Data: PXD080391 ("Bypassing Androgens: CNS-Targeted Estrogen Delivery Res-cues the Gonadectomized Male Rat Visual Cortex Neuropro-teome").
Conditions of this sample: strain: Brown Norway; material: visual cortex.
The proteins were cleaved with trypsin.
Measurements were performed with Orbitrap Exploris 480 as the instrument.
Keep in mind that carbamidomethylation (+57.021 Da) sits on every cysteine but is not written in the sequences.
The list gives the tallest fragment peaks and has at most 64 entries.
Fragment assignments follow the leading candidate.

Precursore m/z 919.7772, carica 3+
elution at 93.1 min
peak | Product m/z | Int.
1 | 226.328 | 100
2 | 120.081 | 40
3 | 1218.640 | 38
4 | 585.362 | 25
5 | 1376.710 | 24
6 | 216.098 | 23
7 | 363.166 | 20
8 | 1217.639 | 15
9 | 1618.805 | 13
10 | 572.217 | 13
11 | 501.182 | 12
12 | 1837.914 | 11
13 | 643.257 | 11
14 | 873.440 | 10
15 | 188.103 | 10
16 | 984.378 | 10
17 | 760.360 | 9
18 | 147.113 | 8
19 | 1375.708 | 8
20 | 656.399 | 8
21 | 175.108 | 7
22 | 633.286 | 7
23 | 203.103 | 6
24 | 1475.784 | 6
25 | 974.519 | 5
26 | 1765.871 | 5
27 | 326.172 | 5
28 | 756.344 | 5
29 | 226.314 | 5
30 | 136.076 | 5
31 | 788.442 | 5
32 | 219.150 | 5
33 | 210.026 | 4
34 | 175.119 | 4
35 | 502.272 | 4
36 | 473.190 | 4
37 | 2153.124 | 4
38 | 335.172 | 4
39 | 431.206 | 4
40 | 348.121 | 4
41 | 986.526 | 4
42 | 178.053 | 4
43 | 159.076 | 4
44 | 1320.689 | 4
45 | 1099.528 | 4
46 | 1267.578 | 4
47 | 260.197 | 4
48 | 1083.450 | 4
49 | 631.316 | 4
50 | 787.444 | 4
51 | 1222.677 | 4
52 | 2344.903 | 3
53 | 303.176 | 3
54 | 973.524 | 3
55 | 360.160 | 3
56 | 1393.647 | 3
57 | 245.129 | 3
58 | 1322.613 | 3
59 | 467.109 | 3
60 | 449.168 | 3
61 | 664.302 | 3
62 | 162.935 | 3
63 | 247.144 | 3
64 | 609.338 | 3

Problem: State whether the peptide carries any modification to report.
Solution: No.

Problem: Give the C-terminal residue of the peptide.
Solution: R, arginine.

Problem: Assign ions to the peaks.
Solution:
175.119: y1 +R
303.176: y2 +Q
502.272: y4 +AQ
631.316: y5 +E
760.360: y6 +E
873.440: y7 +L
986.526: y8 +L
1393.647: y11 +DEY
1618.805: y13 +PK
1765.871: y14 +F
203.103: b2 +TT
449.168: b4 +MD
175.108: a2
348.121: int TMD
360.160: int MDL
633.286: int PKDEY
120.081: F immonium
136.076: Y immonium

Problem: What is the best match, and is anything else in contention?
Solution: TTMDLMEGIFPKDEYLLEEAQQR
Match probability: 0.99